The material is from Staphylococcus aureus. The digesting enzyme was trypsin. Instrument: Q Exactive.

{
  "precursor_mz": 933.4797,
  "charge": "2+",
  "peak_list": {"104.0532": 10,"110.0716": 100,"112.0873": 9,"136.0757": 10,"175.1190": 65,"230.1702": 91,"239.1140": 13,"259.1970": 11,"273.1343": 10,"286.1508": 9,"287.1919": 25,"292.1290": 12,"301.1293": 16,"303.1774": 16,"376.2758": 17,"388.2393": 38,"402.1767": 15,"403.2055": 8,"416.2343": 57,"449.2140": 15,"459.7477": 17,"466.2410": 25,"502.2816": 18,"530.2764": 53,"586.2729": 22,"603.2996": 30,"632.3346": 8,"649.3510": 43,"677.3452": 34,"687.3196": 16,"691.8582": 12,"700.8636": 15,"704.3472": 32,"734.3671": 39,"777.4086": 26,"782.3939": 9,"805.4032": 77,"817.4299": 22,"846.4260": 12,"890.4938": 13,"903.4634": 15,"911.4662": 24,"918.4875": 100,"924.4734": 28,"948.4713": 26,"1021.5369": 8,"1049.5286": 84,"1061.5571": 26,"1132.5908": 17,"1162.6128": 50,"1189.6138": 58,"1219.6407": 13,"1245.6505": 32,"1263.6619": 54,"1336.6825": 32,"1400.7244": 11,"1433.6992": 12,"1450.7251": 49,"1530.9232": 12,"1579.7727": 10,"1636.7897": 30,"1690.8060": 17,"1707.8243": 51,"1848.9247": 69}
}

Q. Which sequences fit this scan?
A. (+229.16)-GENFGALMITHYQR (0.99)

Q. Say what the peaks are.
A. immonium M at 104.05, immonium H at 110.07, immonium R-NH3 at 112.09, immonium Y at 136.08, y1 at 175.12, whole tag at 230.17, internal TH at 239.11, a1 at 259.20, internal HY-CO at 273.13, y2-NH3 at 286.15, b1 at 287.19, internal YQ at 292.13, internal HY at 301.13, y2 at 303.18, a2 at 388.24, internal THY at 402.18, b2 at 416.23, y3-NH3 at 449.21, y3 at 466.24, a3 at 502.28, b3 at 530.28, y4-NH3 at 586.27, y4 at 603.30, a4 at 649.35, b4 at 677.35, y5-NH3 at 687.32, b11-H2O^2+ at 691.86, b11^2+ at 700.86, y5 at 704.35, b5 at 734.37, a6 at 777.41, b12^2+ at 782.39, b6 at 805.40, y6 at 817.43, b13^2+ at 846.43, a7 at 890.49, b7 at 918.49, precursor-H2O^2+ at 924.47, y7 at 948.47, a8 at 1021.54, b8 at 1049.53, y8 at 1061.56, y9 at 1132.59, b9 at 1162.61, y10 at 1189.61, b10-H2O at 1245.65, b10 at 1263.66, y11 at 1336.68, b11 at 1400.72, y12-NH3 at 1433.70, y12 at 1450.73, y13 at 1579.77

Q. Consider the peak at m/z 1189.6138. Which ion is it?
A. m/z 1189.6138 is labelled y10, which refers to the last 10 residues (GALMITHYQR), charge 1+.